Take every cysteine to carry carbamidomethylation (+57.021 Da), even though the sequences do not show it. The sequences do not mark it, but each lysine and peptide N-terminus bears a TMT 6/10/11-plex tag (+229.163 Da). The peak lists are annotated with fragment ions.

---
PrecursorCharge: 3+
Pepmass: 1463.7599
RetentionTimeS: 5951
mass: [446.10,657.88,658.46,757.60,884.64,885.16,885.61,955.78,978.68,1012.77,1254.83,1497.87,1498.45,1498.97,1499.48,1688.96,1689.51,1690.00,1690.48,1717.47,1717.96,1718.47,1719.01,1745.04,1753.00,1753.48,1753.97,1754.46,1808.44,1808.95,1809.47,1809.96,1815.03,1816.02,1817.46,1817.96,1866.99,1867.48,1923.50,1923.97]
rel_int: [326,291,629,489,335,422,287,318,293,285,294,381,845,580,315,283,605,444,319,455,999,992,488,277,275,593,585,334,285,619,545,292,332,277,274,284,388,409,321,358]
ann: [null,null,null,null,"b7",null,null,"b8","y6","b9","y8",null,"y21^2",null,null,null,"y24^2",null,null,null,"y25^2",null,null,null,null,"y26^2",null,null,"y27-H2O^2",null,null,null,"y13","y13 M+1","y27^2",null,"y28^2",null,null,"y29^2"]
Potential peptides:
1. AGSVLVQAGPWVGYEQ(+0.98)ANCKGEQFVFEKGEYPR: less likely
2. AGSVLVQAGPWVGYEQANCKGEQ(+0.98)FVFEKGEYPR: less likely
3. AGSVLVQAGPWVGYEQAN(+0.98)CKGEQFVFEKGEYPR: less likely
4. AGSVLVQ(+0.98)AGPWVGYEQANCKGEQFVFEKGEYPR: less likely
Positional isomers that this scan does not fully resolve.
Observed mass: 4388.258 Da

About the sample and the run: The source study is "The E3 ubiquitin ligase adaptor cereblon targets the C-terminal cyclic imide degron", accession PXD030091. Organisms in this study: Homo sapiens and Bos taurus. The study maps C-terminal cyclic imide post-translational modifications in proteins and tests whether the E3 ligase adaptor cereblon recognises them as degrons. Proteomes of tissues (red blood cells, bovine lens) and human cell lines were profiled by TMT-labelled quantitative proteomics to see how cereblon regulates these modifications globally. Sample conditions: material: eye lens; extract: tryptic peptides, high-pH reversed-phase fraction; fraction: 4. The digestion used trypsin. Acquisition: CID on Orbitrap Fusion Lumos. The fragment scans are low resolution (about ±0.5 m/z).